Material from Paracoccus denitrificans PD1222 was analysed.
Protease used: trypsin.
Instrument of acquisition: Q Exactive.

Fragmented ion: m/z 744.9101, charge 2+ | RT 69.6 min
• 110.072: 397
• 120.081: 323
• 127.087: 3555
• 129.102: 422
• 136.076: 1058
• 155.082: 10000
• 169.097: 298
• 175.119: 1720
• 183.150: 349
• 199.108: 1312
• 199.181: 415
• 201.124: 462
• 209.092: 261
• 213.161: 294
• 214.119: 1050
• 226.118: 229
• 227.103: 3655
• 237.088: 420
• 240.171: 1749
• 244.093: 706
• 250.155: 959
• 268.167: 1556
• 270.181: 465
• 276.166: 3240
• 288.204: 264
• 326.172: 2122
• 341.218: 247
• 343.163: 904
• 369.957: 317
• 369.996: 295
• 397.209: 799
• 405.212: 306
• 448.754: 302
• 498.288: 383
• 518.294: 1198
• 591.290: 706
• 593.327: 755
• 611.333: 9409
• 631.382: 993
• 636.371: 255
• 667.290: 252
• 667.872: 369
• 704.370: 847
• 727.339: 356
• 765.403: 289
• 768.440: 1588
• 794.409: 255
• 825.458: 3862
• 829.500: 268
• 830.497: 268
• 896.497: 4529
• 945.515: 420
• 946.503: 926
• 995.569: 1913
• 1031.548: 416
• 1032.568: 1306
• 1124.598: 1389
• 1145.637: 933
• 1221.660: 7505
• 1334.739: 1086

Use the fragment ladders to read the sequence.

Taking the precursor at m/z 744.9101 with its charge of 2+, we get a neutral mass of 1487.806 Da.

The y-ion series, read from the C-terminus, with a start of 19.018 (water plus a proton):
y1 175.119: +156.101 = R
y2 276.166: +101.047 = T
y3 405.212: +129.046 = E
y4 518.294: +113.082 = L/I
y5 631.382: +113.088 = L/I
y6 768.440: +137.058 = H
y7 825.458: +57.018 = G
y8 896.497: +71.039 = A
y9 995.569: +99.072 = V
y10 1124.598: +129.029 = E
y11 1221.660: +97.062 = P
y12 1334.739: +113.079 = L/I
What remains between the final y ion and the whole peptide (MH+)? 154.07 = a gap that may be G + P (this step gives no order)

The b series is read from the N-terminus and starts from a proton (1.007):
b2 155.082: +154.075 = a gap that may be G + P (this step gives no order)
b3 268.167: +113.085 = L/I
b 593.327: +325.160 = a stretch that the mass alone does not identify

Result: {154.075}LPEVAGHLLETR, incomplete where a mass is shown. L is written for L/I.

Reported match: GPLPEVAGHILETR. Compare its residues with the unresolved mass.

GP weighs 154.074, for the gap of 154.075.
Total: 1487.810 Da calculated, 1487.806 Da from the precursor.

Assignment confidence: confident, 99%
Interpreted peaks: 110.072 (immonium H), 127.087 (a2), 155.082 (b2), 175.119 (y1), 199.108 (internal-PE-CO), 209.092 (internal-PE-H2O), 227.103 (internal-PE), 240.171 (a3), 250.155 (b3-H2O), 268.167 (b3), 276.166 (y2), 326.172 (internal-PEV), 397.209 (internal-PEVA), 405.212 (y3), 448.754 (y8²⁺), 498.288 (y9²⁺), 518.294 (y4), 591.290 (internal-PEVAGH), 593.327 (b6), 611.333 (y11²⁺), 631.382 (y5), 667.872 (y12²⁺), 768.440 (y6), 825.458 (y7), 896.497 (y8), 995.569 (y9), 1124.598 (y10), 1221.660 (y11), 1334.739 (y12)